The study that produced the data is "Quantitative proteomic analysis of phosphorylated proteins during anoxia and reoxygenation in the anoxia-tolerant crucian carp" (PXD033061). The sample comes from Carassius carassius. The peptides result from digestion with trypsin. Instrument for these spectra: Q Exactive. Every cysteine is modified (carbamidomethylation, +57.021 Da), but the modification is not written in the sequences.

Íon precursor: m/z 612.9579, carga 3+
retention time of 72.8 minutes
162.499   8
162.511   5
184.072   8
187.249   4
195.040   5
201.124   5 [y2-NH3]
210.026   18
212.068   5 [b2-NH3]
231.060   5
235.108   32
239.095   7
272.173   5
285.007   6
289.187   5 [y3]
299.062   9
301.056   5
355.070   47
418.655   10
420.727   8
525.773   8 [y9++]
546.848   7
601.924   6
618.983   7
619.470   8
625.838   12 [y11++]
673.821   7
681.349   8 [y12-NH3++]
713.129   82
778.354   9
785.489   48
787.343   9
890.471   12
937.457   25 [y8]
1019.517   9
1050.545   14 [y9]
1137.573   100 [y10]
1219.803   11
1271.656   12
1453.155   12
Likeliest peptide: NNDDQISLDEFKEAAK [good, 90%]
Modifications: none
Molecular formula: C77H121N21O31
Monoisotopic mass: 1835.8537 Da
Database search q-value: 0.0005
Protein: Visinin-like protein 1 (LOC113117716, A0A6P6R9G7)
Neutral mass: 1835.852 Da
Residues whose order the peaks leave open: N1-Q5, D9-E13, A14-K16